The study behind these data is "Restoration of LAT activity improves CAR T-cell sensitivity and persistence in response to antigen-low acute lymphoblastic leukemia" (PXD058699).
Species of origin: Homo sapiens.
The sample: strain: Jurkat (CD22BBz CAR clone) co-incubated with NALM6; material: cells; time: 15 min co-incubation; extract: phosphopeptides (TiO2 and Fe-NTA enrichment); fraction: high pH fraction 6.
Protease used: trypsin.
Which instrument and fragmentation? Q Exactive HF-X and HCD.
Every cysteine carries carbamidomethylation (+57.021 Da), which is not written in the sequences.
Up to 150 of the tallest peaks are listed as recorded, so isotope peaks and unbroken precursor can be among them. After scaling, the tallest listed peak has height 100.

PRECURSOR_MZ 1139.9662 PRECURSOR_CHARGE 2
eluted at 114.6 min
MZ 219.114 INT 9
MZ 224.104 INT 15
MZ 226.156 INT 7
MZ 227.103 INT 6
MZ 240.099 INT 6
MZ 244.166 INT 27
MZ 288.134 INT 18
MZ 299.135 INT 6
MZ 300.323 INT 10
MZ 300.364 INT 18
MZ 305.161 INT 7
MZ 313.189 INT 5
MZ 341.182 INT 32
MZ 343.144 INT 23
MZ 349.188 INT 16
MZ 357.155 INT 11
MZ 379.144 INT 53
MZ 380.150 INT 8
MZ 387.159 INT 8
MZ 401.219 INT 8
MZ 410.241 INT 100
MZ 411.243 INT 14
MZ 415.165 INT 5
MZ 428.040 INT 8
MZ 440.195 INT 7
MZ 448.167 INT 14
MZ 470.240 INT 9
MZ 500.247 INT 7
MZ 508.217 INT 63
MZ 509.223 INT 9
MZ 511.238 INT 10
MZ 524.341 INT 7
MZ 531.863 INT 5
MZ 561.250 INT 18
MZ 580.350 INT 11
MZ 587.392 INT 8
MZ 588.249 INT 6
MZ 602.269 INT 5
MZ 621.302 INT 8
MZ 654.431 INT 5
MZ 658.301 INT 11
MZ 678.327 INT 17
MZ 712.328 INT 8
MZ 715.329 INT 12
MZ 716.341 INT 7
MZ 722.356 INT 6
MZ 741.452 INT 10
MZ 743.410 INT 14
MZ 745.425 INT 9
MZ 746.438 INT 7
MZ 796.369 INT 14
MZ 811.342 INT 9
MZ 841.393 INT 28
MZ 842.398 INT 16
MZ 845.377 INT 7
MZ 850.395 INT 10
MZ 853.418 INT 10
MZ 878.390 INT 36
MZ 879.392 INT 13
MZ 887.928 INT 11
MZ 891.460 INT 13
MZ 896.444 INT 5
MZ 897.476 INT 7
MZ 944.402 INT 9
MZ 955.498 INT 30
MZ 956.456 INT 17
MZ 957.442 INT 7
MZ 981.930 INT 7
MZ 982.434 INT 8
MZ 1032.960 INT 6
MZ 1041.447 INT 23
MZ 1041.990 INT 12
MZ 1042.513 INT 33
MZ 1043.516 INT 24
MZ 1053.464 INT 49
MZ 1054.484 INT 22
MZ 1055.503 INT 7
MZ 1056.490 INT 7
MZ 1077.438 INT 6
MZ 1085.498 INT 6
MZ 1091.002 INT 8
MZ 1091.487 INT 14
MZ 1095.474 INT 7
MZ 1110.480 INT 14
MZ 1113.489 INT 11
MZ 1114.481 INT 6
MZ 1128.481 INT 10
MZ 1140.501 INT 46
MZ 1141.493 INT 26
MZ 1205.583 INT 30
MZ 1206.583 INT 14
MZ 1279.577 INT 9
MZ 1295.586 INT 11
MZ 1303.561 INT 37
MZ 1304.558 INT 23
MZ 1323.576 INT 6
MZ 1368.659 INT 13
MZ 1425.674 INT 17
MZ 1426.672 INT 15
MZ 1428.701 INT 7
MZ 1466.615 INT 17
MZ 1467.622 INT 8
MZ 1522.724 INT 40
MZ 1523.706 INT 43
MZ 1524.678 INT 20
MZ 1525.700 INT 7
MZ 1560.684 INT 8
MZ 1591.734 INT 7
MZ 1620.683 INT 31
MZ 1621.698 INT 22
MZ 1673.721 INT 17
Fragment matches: y2 +PK (244.166); y4 +PS[Phospho] (508.217); y5 +L (621.302); y6 +G (678.327); y7 +Y (841.393); y9 +PD (1053.464); y11 +YS (1303.561); y12 +Y (1466.615); y14 +PG (1620.683); b2 +FA (219.114); b3 +C (379.144); y2-H2O (226.156); y3-H3PO4 (313.189); y4-H3PO4 (410.241); y6-H3PO4 (580.350); y7-H3PO4 (743.410); y9-H3PO4 (955.498); y10-H3PO4 (1042.513); y11-H3PO4 (1205.583); y12-H3PO4 (1368.659); y13-H3PO4 (1425.674); y14-H3PO4 (1522.724); y15-H3PO4++ (845.377); y17-H3PO4++ (981.930); b5-H3PO4 (561.250); b6-H3PO4 (658.301); b7-H3PO4 (715.329); b8-H3PO4 (878.390); b9-H3PO4 (1041.447); b10-H3PO4 (1128.481); b15-H3PO4 (1673.721); b3 M+1 (380.150); y4-H3PO4 M+1 (411.243); y4 M+1 (509.223); y7 M+1 (842.398); b8-H3PO4 M+1 (879.392); y17-H3PO4++ M+1 (982.434); y10-H3PO4 M+1 (1043.516); y11-H3PO4 M+1 (1206.583); y11 M+1 (1304.558); y13-H3PO4 M+1 (1426.672); y12 M+1 (1467.622); y14 M+1 (1621.698)
Rank 1: FACLS[Phospho]PGYYSPDYGLPS[Phospho]PK (0.99)
Explained intensity: 56%
Cleavages seen: 11 of 18
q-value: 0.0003
Source protein: Ankyrin repeat domain-containing protein 11 (ANKRD11, Q6UB99)
Observed mass: 2277.918 Da
Order not shown by the fragments: F1-A2, L4-S5, P6-G7, Y9-S10, P11-D12, P16-S17, P18-K19